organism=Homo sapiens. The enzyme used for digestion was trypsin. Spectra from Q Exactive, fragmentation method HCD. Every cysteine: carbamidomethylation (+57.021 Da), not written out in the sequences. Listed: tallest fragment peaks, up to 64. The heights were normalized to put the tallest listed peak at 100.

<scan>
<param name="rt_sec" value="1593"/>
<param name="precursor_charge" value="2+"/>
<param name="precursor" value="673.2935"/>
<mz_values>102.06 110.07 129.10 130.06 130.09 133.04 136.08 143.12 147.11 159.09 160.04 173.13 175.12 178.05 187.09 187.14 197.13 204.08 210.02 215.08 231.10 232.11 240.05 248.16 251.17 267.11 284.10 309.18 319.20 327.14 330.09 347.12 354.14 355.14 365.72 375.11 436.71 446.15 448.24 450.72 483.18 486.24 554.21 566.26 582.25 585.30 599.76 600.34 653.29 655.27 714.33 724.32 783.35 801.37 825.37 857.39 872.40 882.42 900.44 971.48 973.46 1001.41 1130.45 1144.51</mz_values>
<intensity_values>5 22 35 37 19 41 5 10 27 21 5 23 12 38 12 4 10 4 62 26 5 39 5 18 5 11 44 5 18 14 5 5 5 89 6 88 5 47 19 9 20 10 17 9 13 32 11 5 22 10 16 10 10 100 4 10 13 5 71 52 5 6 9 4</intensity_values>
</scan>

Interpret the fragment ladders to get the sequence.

The neutral mass calculated from the precursor m/z 673.2935 and charge 2+ is 1344.572 Da.

y series read C-terminus first; origin at water plus a proton (19.018):
y1 147.11: +128.09 = K
y2 248.16: +101.05 = T
y3 319.20: +71.04 = A
y4 448.24: +129.04 = E
y5 585.30: +137.06 = H
y6 714.33: +129.03 = E
y7 801.37: +87.04 = S
y8 900.44: +99.07 = V
y9 971.48: +71.04 = A
Gap from the last y ion to MH+: 374.10 = an open gap

b series, reading in from the N-terminus, initial value a proton (1.007):
b1 215.08: +214.07 = W with the terminal +27.99
b2 375.11: +160.03 = C(+57.02)
b3 446.15: +71.04 = A

The peptide comes out as (+27.99)-WCAVSEHEATK, calculated mass 1344.577 Da.

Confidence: fairly confident
What each peak is: 147.11 y1; 248.16 y2; 319.20 y3; 448.24 y4; 585.30 y5; 714.33 y6; 801.37 y7; 900.44 y8; 450.72 y8++; 971.48 y9; 486.24 y9++; 566.26 y10++; 215.08 b1; 375.11 b2; 446.15 b3; 129.10 y1-H2O; 130.09 y1-NH3; 783.35 y7-H2O; 882.42 y8-H2O; 187.09 a1; 347.12 a2; 267.11 EH internal; 354.14 SEH internal; 483.18 SEHE internal; 102.06 immonium E; 110.07 immonium H; 133.04 immonium C(cam); 159.09 immonium W